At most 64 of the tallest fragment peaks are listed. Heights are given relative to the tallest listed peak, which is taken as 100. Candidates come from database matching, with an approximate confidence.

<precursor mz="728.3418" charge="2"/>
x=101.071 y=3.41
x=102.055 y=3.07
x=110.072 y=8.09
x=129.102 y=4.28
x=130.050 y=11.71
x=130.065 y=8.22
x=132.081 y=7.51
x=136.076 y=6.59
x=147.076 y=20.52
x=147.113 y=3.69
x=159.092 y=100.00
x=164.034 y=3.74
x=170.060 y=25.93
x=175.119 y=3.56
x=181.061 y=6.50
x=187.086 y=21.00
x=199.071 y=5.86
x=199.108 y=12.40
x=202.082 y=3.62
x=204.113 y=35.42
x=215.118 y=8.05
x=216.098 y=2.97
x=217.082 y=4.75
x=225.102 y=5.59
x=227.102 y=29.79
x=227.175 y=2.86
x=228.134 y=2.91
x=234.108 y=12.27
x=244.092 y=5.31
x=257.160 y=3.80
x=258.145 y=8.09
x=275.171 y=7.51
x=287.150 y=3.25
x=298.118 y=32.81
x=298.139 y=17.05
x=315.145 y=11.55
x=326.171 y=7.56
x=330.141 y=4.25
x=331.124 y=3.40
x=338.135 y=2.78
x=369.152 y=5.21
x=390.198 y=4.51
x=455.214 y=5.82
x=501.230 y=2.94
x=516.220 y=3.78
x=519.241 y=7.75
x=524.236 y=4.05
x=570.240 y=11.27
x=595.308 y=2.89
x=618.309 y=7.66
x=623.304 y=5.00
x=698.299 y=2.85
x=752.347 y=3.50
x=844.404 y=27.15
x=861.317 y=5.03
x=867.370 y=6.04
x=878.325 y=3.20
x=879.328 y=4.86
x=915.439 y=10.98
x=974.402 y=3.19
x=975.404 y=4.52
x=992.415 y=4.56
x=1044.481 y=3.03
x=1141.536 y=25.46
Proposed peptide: WQPEAPEVEDQK
Confidence in the match: confident, 99%
Elemental formula: C64H94N16O23
Monoisotopic mass: 1454.6678 Da
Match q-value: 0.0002
Protein match: HAD-superfamily hydrolase subfamily IA, variant 3 (Synpcc7942_1885, Q31M04)
Organism: Synechococcus elongatus
Neutral mass: 1454.669 Da
Matched peaks:
x=101.071 y=3.41 "immonium Q"
x=102.055 y=3.07 "immonium E"
x=110.072 y=8.09 "?"
x=129.102 y=4.28 "y1-18"
x=130.050 y=11.71 "?"
x=130.065 y=8.22 "?"
x=132.081 y=7.51 "?"
x=136.076 y=6.59 "?"
x=147.076 y=20.52 "?"
x=147.113 y=3.69 "y1"
x=159.092 y=100.00 "immonium W"
x=164.034 y=3.74 "?"
x=170.060 y=25.93 "?"
x=175.119 y=3.56 "?"
x=181.061 y=6.50 "?"
x=187.086 y=21.00 "?"
x=199.071 y=5.86 "?"
x=199.108 y=12.40 "PE-28 internal"
x=202.082 y=3.62 "?"
x=204.113 y=35.42 "?"
x=215.118 y=8.05 "?"
x=216.098 y=2.97 "DQ-28 internal"
x=217.082 y=4.75 "?"
x=225.102 y=5.59 "?"
x=227.102 y=29.79 "PE internal"
x=227.175 y=2.86 "?"
x=228.134 y=2.91 "?"
x=234.108 y=12.27 "?"
x=244.092 y=5.31 "DQ internal"
x=257.160 y=3.80 "y2-18"
x=258.145 y=8.09 "y2-17"
x=275.171 y=7.51 "y2"
x=287.150 y=3.25 "a2"
x=298.118 y=32.81 "b2-17"
x=298.139 y=17.05 "PEA internal"
x=315.145 y=11.55 "b2"
x=326.171 y=7.56 "PEV internal"
x=330.141 y=4.25 "?"
x=331.124 y=3.40 "?"
x=338.135 y=2.78 "?"
x=369.152 y=5.21 "?"
x=390.198 y=4.51 "y3"
x=455.214 y=5.82 "PEVE internal"
x=501.230 y=2.94 "y4-18"
x=516.220 y=3.78 "?"
x=519.241 y=7.75 "y4"
x=524.236 y=4.05 "PEAPE internal"
x=570.240 y=11.27 "PEVED internal"
x=595.308 y=2.89 "?"
x=618.309 y=7.66 "y5"
x=623.304 y=5.00 "PEAPEV internal"
x=698.299 y=2.85 "PEVEDQ internal"
x=752.347 y=3.50 "?"
x=844.404 y=27.15 "y7"
x=861.317 y=5.03 "?"
x=867.370 y=6.04 "?"
x=878.325 y=3.20 "?"
x=879.328 y=4.86 "?"
x=915.439 y=10.98 "y8"
x=974.402 y=3.19 "?"
x=975.404 y=4.52 "?"
x=992.415 y=4.56 "?"
x=1044.481 y=3.03 "y9"
x=1141.536 y=25.46 "y10"

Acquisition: The biological source of the sample is Synechococcus elongatus PCC 7942 = FACHB-805. Isolated thylakoid membranes digested in-solution with trypsin (Rapigest, ammonium bicarbonate), C18 StageTip desalting; nanoLC-MS/MS on a Q Exactive in data-dependent top-10 mode; label-free quantification in Progenesis QI. Recorded for this sample: strain: PCC 7942; material: isolated thylakoid membranes; genotype: wild type; medium: BG11; treatment: growth light (40 µmol photons m-2 s-1); time: 14 days. Digestion was done with trypsin. Source instrument: Q Exactive.